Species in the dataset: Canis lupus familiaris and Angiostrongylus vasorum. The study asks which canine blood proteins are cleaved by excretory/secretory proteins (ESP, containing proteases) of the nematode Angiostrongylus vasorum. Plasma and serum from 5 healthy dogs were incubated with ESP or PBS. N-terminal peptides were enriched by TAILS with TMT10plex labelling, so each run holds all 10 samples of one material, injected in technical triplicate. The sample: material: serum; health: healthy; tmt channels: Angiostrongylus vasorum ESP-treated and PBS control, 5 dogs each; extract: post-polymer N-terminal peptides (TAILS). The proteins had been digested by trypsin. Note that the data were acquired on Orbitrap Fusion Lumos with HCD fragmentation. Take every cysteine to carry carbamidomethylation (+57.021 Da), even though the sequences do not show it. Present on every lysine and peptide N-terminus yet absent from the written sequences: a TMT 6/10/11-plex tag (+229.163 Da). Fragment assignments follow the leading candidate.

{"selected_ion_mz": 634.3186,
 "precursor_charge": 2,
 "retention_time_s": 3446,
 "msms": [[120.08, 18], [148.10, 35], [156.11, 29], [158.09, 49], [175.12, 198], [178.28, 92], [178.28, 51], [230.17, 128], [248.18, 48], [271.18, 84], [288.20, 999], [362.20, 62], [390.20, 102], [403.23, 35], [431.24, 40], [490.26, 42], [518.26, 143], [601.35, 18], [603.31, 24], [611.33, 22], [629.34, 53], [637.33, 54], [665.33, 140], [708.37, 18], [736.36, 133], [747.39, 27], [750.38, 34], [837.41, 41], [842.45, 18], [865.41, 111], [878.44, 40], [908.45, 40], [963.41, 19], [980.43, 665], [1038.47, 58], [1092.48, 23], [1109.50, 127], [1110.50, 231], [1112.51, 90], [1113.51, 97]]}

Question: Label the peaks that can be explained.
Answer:
ion	m/z
y2	288.20
b6	980.43
y1	175.12
b2	518.26
b3	665.33
b4	736.36
tag ion	230.17
b5	865.41
b1	390.20
y2-NH3	271.18
a1	362.20
a3	637.33
y1-NH3	158.09
a2	490.26
a5	837.41
y7	878.44
y3	403.23
y6	750.38
y5	603.31
b6-NH3	963.41
immonium F	120.08
a4	708.37

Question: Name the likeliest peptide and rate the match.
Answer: {"CQFAEDLR": 0.99}

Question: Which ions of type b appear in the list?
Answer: b1, b2, b3, b4, b5 and b6.

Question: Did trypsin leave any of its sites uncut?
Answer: No.